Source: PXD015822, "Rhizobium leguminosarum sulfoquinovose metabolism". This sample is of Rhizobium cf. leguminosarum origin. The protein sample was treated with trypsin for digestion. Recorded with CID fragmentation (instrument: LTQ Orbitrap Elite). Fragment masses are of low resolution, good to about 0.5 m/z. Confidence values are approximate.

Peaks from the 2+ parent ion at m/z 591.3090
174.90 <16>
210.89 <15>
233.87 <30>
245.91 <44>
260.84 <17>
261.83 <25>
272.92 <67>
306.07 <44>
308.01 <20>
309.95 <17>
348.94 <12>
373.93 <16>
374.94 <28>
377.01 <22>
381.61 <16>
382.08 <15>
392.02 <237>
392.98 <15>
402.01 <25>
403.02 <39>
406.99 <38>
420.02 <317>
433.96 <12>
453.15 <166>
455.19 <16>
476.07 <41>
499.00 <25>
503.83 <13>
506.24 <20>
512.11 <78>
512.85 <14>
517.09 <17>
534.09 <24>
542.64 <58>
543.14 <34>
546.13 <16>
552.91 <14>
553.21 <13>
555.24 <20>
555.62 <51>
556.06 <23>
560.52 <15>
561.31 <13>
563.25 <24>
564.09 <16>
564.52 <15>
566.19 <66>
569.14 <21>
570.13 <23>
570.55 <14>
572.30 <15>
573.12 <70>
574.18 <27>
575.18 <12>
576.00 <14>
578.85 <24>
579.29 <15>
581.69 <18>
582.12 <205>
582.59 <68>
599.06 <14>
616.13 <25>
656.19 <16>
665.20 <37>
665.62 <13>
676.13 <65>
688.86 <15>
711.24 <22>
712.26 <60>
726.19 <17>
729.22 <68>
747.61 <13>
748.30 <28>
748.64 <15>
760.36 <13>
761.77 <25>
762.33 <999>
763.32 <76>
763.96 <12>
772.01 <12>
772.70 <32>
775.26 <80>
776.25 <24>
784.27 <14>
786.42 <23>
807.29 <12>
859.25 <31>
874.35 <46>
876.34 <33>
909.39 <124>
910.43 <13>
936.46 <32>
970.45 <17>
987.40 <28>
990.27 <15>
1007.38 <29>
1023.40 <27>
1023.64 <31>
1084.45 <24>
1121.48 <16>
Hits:
#1 ASNFPVIFMR [99%]
Modified residues: none | Molecular formula: C55H84N14O13S | Calculated monoisotopic mass: 1180.6063 Da | Error: -2.4 ppm | Share of listed intensity explained: 59% | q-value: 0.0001
Peaks accounted for:
ion	m/z
y2	306.07
y3	453.15
y4	566.19
y5	665.20
y6	762.33
y7	909.39
y8	1023.40
b3	272.92
b4	420.02
b6	616.13
b7	729.22
b8	876.34
b9	1007.38
b4-H2O	402.01
b4-NH3	403.02
b7-H2O	711.24
b7-NH3	712.26
b8-NH3	859.25
a4	392.02
prec-H2O²⁺	582.12
y6 iso1	763.32
y7 iso1	910.43